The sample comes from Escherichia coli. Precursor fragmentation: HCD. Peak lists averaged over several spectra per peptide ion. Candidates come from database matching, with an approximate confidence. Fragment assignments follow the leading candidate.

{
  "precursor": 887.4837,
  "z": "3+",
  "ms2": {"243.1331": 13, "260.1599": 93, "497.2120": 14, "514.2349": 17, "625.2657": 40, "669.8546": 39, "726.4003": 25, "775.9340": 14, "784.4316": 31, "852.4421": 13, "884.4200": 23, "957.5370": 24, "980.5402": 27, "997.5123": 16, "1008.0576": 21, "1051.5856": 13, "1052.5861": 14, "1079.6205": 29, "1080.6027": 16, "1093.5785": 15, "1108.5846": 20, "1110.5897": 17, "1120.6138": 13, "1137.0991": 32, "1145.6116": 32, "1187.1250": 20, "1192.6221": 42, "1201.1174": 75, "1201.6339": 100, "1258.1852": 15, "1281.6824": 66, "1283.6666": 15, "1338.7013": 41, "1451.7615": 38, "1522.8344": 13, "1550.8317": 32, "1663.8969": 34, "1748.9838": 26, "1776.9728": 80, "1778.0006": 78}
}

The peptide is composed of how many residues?
The peptide has 26 residues.

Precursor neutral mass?
2659.429 Da = 3 × (m/z − 1.00728).

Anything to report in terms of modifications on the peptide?
No reportable modification.

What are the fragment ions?
- 260.1599: y2
- 884.4200: y8
- 997.5123: y9
- 1110.5897: y10
- 784.4316: b8
- 980.5402: b10
- 1079.6205: b11
- 1281.6824: b13
- 1338.7013: b14
- 669.8546: b14^2
- 1451.7615: b15
- 726.4003: b15^2
- 1550.8317: b16
- 775.9340: b16^2
- 1663.8969: b17
- 1776.9728: b18
- 957.5370: b19^2
- 1008.0576: b20^2
- 1051.5856: b21^2
- 1108.5846: b22^2
- 1137.0991: b23^2
- 1201.1174: b24^2
- 243.1331: y2-NH3
- 1093.5785: y10-NH3
- 1192.6221: y11-NH3
- 1201.6339: b24^2 13C
- 1778.0006: b18 13C

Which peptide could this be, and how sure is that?
VAGEALSRPVVSDGLVLIHTSNGQLQ (near certain)

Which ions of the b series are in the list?
b8, b10, b11, b13, b14, b15, b16, b17, b18, b19, b20, b21, b22, b23 and b24.

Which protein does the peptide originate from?
Outer membrane protein assembly factor BamB (bamB, P77774), residues 147 to 172.